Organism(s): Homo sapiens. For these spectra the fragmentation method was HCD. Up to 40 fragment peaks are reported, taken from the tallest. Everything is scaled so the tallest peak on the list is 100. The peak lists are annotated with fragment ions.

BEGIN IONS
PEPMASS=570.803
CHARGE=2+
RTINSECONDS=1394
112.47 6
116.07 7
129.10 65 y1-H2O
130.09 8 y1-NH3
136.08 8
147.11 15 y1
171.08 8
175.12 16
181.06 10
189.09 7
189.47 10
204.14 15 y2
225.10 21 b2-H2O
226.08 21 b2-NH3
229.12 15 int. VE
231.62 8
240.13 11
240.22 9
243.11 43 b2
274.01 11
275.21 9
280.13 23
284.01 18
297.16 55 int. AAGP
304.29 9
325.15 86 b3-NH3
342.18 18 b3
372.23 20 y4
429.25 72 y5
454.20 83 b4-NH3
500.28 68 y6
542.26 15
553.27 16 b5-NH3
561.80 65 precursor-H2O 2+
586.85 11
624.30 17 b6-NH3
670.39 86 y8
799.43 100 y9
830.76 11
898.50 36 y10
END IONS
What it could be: {"QNVEVAAGPAGK": "firm"}
Modifications: none
Molecular formula: C48H81N15O17
Explained intensity: 82%
Protein: Spliceosome associated factor 3, U4/U6 recycling protein (SART3, Q15020)
Protein positions: 658-669
Organism: Homo sapiens
Residues whose order the peaks leave open: Q1-N2, V5-A6, P9-A10